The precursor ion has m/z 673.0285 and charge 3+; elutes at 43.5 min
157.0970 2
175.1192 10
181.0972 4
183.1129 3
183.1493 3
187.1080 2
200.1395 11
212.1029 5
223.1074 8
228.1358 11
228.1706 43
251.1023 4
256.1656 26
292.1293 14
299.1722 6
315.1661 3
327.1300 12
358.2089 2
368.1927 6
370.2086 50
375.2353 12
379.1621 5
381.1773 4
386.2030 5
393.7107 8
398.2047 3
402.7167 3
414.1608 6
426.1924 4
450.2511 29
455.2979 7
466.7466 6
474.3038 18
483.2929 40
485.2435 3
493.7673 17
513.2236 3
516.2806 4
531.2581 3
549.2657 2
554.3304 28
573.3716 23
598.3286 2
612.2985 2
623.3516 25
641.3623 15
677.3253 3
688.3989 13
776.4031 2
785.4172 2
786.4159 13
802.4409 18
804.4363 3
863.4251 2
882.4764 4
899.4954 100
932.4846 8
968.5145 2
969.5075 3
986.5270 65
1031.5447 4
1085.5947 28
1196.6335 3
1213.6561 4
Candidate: (cam)-VVNIASYQVSPNDVVSIR [probable, 90%]
Precursor error: -0.2 ppm
Share of listed intensity explained: 92%
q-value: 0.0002
Explained peaks: 157.10 b1, 175.12 y1, 187.11 int. VS, 200.14 int. NI-CO, 212.10 int. PN, 223.11 int. SY-CO, 228.14 int. NI, 228.17 a2, 251.10 int. SY, 256.17 b2, 292.13 int. YQ, 299.17 int. NIA, 315.17 int. QVS, 327.13 int. PND, 358.21 y3-NH3, 370.21 b3, 375.24 y3, 379.16 int. SYQ, 386.20 int. NIAS, 398.20 int. VSPN, 414.16 int. SPND, 450.25 y8 2+, 455.30 a4, 474.30 y4, 483.29 b4, 493.77 y9 2+, 554.33 b5, 573.37 y5, 598.33 y11-H2O 2+, 612.30 int. PNDVVS, 623.35 b6-H2O, 641.36 b6, 688.40 y6, 785.42 y7-NH3, 786.42 b7-H2O, 802.44 y7, 882.48 y8-NH3, 899.50 y8, 932.48 b8, 968.51 y9-H2O, 969.51 y9-NH3, 986.53 y9, 1031.54 b9, 1085.59 y10, 1196.63 y11-NH3, 1213.66 y11

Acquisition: Experimental condition: method: data-dependent acquisition. Digestion of the proteins employed trypsin. Ions fragmented via HCD.